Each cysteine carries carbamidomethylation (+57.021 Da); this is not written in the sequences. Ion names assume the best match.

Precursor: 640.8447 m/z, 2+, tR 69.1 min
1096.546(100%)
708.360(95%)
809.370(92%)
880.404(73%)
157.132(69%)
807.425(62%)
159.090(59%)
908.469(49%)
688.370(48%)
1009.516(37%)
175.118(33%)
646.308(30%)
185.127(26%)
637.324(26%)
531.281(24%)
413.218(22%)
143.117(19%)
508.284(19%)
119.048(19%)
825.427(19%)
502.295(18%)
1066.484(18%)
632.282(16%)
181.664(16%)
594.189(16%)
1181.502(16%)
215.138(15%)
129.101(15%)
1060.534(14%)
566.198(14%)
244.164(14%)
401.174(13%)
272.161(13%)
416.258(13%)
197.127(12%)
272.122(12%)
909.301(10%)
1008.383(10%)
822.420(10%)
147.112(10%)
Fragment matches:
* 157.132 = a2
* 175.118 = y1
* 185.127 = b2
* 244.164 = a3
* 272.122 = internal AEA
* 272.161 = b3
* 508.284 = y4
* 637.324 = y5
* 708.360 = y6
* 807.425 = y7
* 908.469 = y8
* 1009.516 = y9
* 1096.546 = y10
What it could be:
  AISTTVAEAVYR, 99%
Modifications: none | Molecular formula: C56H93N15O19 | Matched intensity: 46% | Backbone bonds with an ion: 8 of 11
Probably mixed in: VDWAYDDAVAR, charge 2, m/z 640.80; its peaks: y4 416.258, y5 531.281, y6 646.308, y7 809.370, y8 880.404, y9 1066.484, y10 1181.502

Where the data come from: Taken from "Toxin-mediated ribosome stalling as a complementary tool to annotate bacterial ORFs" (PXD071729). This one is from Mycobacterium tuberculosis H37Rv. Enzyme: trypsin. MS instrument: Orbitrap Eclipse.